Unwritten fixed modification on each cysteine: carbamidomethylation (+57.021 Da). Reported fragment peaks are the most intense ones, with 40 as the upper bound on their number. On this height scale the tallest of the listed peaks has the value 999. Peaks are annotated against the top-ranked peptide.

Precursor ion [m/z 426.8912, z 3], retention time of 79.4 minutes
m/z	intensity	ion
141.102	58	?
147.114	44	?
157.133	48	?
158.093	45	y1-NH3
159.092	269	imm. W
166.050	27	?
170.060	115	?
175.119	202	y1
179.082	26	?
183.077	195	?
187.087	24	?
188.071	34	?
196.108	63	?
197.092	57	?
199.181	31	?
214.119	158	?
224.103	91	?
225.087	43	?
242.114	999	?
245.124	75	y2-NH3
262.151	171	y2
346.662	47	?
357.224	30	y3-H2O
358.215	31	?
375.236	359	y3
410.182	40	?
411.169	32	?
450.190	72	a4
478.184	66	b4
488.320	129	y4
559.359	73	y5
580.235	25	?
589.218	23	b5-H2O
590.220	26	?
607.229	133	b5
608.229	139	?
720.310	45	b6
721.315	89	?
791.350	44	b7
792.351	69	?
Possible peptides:
- GN(-17.03)WHELAILSR: 0.70
Observed mass: 1277.652 Da

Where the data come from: The material is from Bombyx mori. Conditions of this sample: material: whole animal; time: egg, freshly laid (white); stage: egg. Digested with trypsin. Instrument and fragmentation method: Orbitrap Exploris 480, HCD.